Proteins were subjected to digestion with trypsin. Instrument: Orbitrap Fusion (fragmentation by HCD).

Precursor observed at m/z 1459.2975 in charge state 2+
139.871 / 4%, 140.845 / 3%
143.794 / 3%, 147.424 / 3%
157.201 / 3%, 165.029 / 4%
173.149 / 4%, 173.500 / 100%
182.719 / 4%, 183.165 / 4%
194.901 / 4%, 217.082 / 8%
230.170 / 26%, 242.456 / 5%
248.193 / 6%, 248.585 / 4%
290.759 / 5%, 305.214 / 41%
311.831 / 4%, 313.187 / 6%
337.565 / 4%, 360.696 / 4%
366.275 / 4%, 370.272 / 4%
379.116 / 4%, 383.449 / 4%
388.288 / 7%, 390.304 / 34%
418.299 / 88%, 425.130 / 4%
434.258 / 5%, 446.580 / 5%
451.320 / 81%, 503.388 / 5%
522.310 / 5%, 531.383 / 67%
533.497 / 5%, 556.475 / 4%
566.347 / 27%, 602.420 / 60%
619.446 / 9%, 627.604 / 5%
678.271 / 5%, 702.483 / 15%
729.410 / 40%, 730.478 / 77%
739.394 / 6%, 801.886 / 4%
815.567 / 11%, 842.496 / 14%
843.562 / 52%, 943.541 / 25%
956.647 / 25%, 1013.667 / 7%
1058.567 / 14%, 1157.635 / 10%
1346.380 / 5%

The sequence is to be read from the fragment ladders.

The precursor at m/z 1459.2975, charge 2+, has a neutral mass of 2916.580 Da.

y ions: C-terminus first, starting mass water plus a proton (19.018):
y1 451.320: +432.302 = K(+304.21)
y2 566.347: +115.027 = D
y3 729.410: +163.063 = Y
y4 842.496: +113.086 = L/I
y5 943.541: +101.045 = T
y6 1058.567: +115.026 = D
y7 1157.635: +99.068 = V
Subtracting the last y ion from MH+: 1759.95 = residues left unassigned

b series (read from the N-terminus; start 1.007, a proton):
b1 418.299: +417.292 = L/I with the terminal +304.21
b2 531.383: +113.084 = L/I
b3 602.420: +71.037 = A
b4 730.478: +128.058 = Q
b5 843.562: +113.084 = L/I
b6 956.647: +113.085 = L/I
b7 1013.667: +57.020 = G

b 1013.667 plus y 1157.635 differs from the neutral mass plus two protons by 747.29 = residues left unassigned

These steps get as far as [+304.2071]-LLAQLLG<gap 747.29>VDTLYDK[+304.2071], leaving the gaps open. Each L may be isoleucine.

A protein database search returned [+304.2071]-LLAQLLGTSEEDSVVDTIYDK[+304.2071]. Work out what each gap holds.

747.29: TSEEDSV, 747.292 by calculation
The whole peptide comes to 2916.583 Da, against 2916.580 measured.

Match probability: 0.99
Identified fragments:
* 217.082 = internal SE
* 305.214 = tag ion
* 313.187 = internal LAQ
* 390.304 = a1+
* 418.299 = b1+
* 451.320 = y1+
* 503.388 = a2+
* 531.383 = b2+
* 566.347 = y2+
* 602.420 = b3+
* 702.483 = a4+
* 729.410 = y3+
* 730.478 = b4+
* 815.567 = a5+
* 842.496 = y4+
* 843.562 = b5+
* 943.541 = y5+
* 956.647 = b6+
* 1013.667 = b7+
* 1058.567 = y6+
* 1157.635 = y7+